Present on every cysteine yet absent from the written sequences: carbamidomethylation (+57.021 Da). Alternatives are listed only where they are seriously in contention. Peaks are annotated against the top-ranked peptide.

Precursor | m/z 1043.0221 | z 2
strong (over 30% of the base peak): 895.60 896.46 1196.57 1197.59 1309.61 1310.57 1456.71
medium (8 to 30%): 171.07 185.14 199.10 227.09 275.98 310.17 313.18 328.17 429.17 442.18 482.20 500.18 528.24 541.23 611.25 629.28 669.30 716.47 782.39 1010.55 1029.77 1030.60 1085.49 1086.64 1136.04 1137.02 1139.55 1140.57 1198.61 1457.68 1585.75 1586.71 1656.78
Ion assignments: y10 = 1196.57 | y7 = 895.60 | y10 13C = 1197.59 | y7 13C = 896.46 | y12 = 1456.71 | y11 = 1309.61 | y12 13C = 1457.68 | y2 = 313.18 | b3 = 328.17 | b6 = 629.28 | y8 = 1010.55 | y9 = 1139.55 | y5 = 669.30 | a2 = 171.07 | b5-H2O = 482.20 | b2 = 199.10 | y1 = 185.14 | y3 = 442.18 | b5 = 500.18 | b4 = 429.17 | y13 = 1585.75 | b3-H2O = 310.17 | y4 = 541.23 | y9 13C = 1140.57 | b6-H2O = 611.25 | y14 = 1656.78 | y6 = 782.39
Ranked matches:
* TPETAEFLGEDLLQVEQR[Label:13C(6)15N(4)]: 99%
Mods: a heavy SILAC label on R18 | Monoisotopic mass: 2084.0301 Da | Mass error: -0.2 ppm | Intensity explained: 74% | Bonds covered: 16 of 17 | Organism: Homo sapiens | Measured neutral mass: 2084.030 Da | Residues whose order the peaks leave open: T1-P2

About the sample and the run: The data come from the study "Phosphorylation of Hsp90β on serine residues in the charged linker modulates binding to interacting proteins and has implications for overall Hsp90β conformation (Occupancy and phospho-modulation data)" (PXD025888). Taxonomy: Homo sapiens. MS instrument: Orbitrap Fusion. MS2 resolution: low (0.5 m/z tolerance).